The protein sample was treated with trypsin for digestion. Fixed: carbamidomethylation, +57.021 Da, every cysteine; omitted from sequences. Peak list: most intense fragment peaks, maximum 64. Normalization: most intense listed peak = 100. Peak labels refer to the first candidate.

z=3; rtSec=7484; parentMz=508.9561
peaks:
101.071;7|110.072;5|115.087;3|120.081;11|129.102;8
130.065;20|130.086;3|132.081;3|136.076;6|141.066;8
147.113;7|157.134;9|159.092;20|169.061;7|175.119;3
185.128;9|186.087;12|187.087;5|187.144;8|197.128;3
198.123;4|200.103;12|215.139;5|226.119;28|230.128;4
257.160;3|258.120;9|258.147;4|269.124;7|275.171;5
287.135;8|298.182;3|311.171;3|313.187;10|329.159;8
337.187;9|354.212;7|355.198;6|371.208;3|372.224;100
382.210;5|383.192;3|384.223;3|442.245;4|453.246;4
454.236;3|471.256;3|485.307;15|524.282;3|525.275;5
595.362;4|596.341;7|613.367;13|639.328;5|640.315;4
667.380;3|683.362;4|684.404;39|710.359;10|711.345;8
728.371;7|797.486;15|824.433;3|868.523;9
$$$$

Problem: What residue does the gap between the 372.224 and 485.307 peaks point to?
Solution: gap=113.083; residue=leucine or isoleucine (L/I); residue mass=113.084

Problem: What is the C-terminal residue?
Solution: Lysine, symbol K.

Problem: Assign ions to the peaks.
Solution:
147.11,y1
275.17,y2
372.22,y3
485.31,y4
613.37,y5
684.40,y6
797.49,y7
868.52,y8
186.09,b2
287.14,b3
471.26,b5
728.37,b7
129.10,y1-H2O
130.09,y1-NH3
257.16,y2-H2O
258.15,y2-NH3
354.21,y3-H2O
355.20,y3-NH3
596.34,y5-NH3
667.38,y6-NH3
169.06,b2-NH3
269.12,b3-H2O
382.21,b4-H2O
383.19,b4-NH3
453.25,b5-H2O
639.33,b6-H2O
640.32,b6-NH3
710.36,b7-H2O
711.35,b7-NH3
824.43,b8-NH3
157.13,int(IA-CO)
185.13,int(IA)
187.14,int(TI-CO)
197.13,int(TI-H2O)
198.12,int(PQ-CO)
200.10,int(AQ)
215.14,int(TI)
226.12,int(PQ)
313.19,int(LAQ)
329.16,int(AWA)
371.21,int(IAW)
384.22,int(ALAQ)
442.25,int(IAWA)
101.07,Imm-Q
159.09,Imm-W

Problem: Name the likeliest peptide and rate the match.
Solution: ANTIAWALAQIPQK
Reliability: 99%

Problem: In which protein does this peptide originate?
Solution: glucuronosyltransferase (Ugt2b38, Q91WH2), residues 322 to 335.

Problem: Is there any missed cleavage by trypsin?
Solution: No, none.

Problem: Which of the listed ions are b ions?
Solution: b2, b3, b5 and b7.

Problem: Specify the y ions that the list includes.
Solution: y1, y2, y3, y4, y5, y6, y7 and y8.